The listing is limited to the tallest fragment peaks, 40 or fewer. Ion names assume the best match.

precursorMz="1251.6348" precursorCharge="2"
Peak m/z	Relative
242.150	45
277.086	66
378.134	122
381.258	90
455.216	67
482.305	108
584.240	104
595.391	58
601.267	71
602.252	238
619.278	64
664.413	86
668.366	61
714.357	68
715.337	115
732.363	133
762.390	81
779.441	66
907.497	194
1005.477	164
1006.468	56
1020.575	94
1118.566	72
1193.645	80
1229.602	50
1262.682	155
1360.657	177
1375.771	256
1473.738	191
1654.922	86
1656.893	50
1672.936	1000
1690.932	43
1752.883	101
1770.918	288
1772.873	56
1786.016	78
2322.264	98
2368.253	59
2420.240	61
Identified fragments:
381.26 → y3 +SLR(+6)
482.31 → y4 +T
595.39 → y5 +L
762.39 → y6 +S(ph)
1005.48 → y9 +GAD
1118.57 → y10 +L
1360.66 → y12 +NQ
1473.74 → y13 +L
1770.92 → y16 +PSI
242.15 → b2 +QL
619.28 → b5 +TEM(ox)
732.36 → b6 +L
664.41 → y6-H3PO4
779.44 → y7-H3PO4
907.50 → y9-H3PO4
1020.58 → y10-H3PO4
1229.60 → y11-NH3
1262.68 → y12-H3PO4
1375.77 → y13-H3PO4
1672.94 → y16-H3PO4
1786.02 → y17-H3PO4
455.22 → b4-NH3
601.27 → b5-H2O
602.25 → b5-NH3
668.37 → b6-CH4SO
714.36 → b6-H2O
715.34 → b6-NH3
277.09 → int(EM(ox))
378.13 → int(TEM(ox))
Candidates, best first:
#1 QLTEM(ox)LPSILNQLGADS(ph)LTSLR(+6) (prob. 0.99)
Calculated mass: 2501.2544 Da; Precursor mass error: +0.3 ppm; Intensity explained: 84%; Cleavages seen: 11 of 21; From protein: Transcription factor BTF3 (BTF3, P20290); Location: 142-163; Observed mass: 2501.255 Da; Order taken from the database: Q1-L2, T3-M5, P7-I9, N11-Q12, G14-D16, S20-R22

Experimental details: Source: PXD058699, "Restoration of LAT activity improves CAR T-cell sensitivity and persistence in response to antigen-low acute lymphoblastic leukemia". The sample material stems from Homo sapiens. The peptides result from digestion with trypsin. The instrument used was Q Exactive HF-X. Peaks come from MaxQuant's processed lists, in which most multiply charged fragments are given as 1+.